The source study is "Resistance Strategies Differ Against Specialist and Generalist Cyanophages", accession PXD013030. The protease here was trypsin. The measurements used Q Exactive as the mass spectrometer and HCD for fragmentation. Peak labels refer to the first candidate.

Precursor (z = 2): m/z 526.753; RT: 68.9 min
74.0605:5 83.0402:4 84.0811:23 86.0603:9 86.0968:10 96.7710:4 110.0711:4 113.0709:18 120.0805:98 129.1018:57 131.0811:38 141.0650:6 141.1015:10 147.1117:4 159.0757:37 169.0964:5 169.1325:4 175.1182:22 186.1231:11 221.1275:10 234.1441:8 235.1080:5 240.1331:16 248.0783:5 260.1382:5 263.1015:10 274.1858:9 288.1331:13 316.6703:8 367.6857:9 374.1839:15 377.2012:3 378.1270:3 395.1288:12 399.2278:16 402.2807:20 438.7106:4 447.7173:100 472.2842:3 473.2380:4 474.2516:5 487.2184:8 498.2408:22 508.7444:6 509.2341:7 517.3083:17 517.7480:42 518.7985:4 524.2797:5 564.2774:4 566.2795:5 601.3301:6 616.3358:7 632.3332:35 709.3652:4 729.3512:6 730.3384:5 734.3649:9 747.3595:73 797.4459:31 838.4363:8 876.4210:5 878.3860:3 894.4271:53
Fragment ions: 175.1182 = y1, 274.1858 = y2, 402.2807 = y3, 517.3083 = y4, 632.3332 = y5, 316.6703 = y5 2+, 747.3595 = y6, 374.1839 = y6 2+, 894.4271 = y7, 447.7173 = y7 2+, 498.2408 = y8 2+, 159.0757 = b2, 878.3860 = b8, 729.3512 = y6-H2O, 730.3384 = y6-NH3, 876.4210 = y7-H2O, 438.7106 = y7-H2O 2+, 141.0650 = b2-H2O, 288.1331 = b3-H2O, 131.0811 = a2, 517.7480 = p-H2O 2+, 235.1080 = internal-FD-CO, 263.1015 = internal-FD, 378.1270 = internal-FDD, 74.0605 = imm. T, 84.0811 = imm. K-NH3, 120.0805 = imm. F
Candidate: GTFDDDKVR [0.99]
Mods: none | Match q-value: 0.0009 | Termini: one end was not made by the enzyme